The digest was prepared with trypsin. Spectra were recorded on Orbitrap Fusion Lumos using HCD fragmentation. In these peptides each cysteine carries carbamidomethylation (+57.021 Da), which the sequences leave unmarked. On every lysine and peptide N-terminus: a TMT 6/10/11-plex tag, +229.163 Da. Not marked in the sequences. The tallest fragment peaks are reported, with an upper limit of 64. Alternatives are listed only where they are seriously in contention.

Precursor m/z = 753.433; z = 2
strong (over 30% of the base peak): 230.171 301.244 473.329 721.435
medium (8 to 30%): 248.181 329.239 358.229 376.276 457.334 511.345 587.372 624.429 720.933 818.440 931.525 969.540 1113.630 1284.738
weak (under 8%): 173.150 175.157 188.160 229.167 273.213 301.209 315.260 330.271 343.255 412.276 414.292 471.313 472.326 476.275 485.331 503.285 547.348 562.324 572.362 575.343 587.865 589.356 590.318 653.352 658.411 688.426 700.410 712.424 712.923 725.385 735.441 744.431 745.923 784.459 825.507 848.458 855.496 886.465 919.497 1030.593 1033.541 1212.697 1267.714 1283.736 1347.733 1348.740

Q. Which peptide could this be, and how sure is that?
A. VM[Oxidation]VICANPK - 99%

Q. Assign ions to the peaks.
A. {"230.171": "cleaved tag", "301.244": "a1", "329.239": "b1", "376.276": "y1", "412.276": "b2-64", "473.329": "y2", "476.275": "b2", "511.345": "b3-64", "547.348": "a3", "575.343": "b3", "587.372": "y3", "624.429": "b4-64", "658.411": "y4", "688.426": "b4", "721.435": "p-64^2", "744.431": "p-18^2", "784.459": "b5-64", "818.440": "y5", "848.458": "b5", "855.496": "b6-64", "919.497": "b6", "931.525": "y6", "969.540": "b7-64", "1030.593": "y7", "1033.541": "b7", "1113.630": "y8-64"}

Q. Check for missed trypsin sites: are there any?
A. There are none.

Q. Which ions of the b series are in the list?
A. b1, b2, b3, b4, b5, b6 and b7.